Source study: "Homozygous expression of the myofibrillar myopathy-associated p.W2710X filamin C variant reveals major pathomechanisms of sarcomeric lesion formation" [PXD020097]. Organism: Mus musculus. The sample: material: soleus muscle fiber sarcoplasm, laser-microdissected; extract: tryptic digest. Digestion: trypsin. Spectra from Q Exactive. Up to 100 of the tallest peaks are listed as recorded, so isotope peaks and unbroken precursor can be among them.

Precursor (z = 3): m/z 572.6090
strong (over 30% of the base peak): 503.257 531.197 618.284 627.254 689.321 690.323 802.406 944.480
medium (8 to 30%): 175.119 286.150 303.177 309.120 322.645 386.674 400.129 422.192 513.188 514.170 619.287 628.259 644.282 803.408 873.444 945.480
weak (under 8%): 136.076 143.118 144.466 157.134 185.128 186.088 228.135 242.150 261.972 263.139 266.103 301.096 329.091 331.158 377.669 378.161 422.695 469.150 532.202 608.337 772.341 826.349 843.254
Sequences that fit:
1) [+57.0215]-QC[+57.0215]ANLQAAIADAEQR | toss-up
Precursor neutral mass: 1714.805 Da
Fragment assignments:
689.32: y6
503.26: y4
618.28: y5
531.20: b4
802.41: y7
627.25: b5-NH3
944.48: y9
690.32: y6 M+1
514.17: b4-NH3
303.18: y2
644.28: b5
803.41: y7 M+1
513.19: b4-H2O
873.44: y8
400.13: b3-NH3
628.26: b5-NH3 M+1
175.12: y1
619.29: y5 M+1
945.48: y9 M+1
286.15: y2-NH3
772.34: b6
532.20: b4 M+1
826.35: b7-NH3
157.13: AI-CO internal
329.09: b2-NH3
185.13: AI internal
242.15: LQ internal
228.14: NL internal
186.09: b1